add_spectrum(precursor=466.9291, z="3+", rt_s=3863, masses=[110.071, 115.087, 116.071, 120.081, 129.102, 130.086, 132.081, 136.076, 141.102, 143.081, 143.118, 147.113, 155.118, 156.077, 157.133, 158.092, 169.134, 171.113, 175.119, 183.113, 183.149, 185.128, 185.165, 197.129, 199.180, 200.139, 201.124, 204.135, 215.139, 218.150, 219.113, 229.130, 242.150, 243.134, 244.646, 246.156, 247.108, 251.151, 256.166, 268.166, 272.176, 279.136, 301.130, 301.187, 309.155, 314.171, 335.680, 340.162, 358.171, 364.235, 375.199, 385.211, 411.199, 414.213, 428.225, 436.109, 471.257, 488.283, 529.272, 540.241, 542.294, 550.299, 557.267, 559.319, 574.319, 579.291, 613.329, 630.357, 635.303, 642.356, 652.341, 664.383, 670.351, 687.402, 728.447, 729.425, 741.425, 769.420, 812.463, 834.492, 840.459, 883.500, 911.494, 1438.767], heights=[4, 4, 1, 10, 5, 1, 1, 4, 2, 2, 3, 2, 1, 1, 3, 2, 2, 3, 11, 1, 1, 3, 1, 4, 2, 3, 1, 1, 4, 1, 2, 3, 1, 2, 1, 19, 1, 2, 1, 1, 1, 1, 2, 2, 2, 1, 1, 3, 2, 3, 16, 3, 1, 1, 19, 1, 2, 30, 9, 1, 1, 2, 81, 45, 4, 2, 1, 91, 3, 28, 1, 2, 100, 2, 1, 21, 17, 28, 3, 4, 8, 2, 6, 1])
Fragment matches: 115.09 is int AA-28, 143.08 is int AA, 143.12 is int VA-28, 157.13 is int AL-28, 158.09 is y1-17, 171.11 is int VA, 175.12 is y1, 185.13 is int AL, 215.14 is int EL-28, 229.13 is y2-17, 242.15 is int VAA, 243.13 is int EL, 244.65 is y4^2+, 246.16 is y2, 256.17 is int AAL, 279.14 is b5^2+, 314.17 is int ALE, 335.68 is b6^2+, 358.17 is y3-17, 375.20 is y3, 385.21 is b7^2+, 411.20 is b4-17, 428.23 is b4, 471.26 is y4-17, 488.28 is y4, 529.27 is a5, 540.24 is b5-17, 542.29 is y5-17, 557.27 is b5, 559.32 is y5, 613.33 is y6-17, 630.36 is y6, 642.36 is a6, 652.34 is b6-18, 670.35 is b6, 729.43 is y7, 741.43 is a7, 769.42 is b7, 812.46 is a8, 840.46 is b8, 883.50 is a9, 911.49 is b9
Peptide: RGVDELVAALEAR 99%
Calculated monoisotopic mass: 1397.7627 Da
Matched intensity: 86%
Bonds covered: 9 of 12
Measured neutral mass: 1397.765 Da

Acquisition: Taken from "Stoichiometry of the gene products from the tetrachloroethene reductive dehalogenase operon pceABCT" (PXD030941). The peptides result from digestion with trypsin. Recorded on Orbitrap Exploris 480.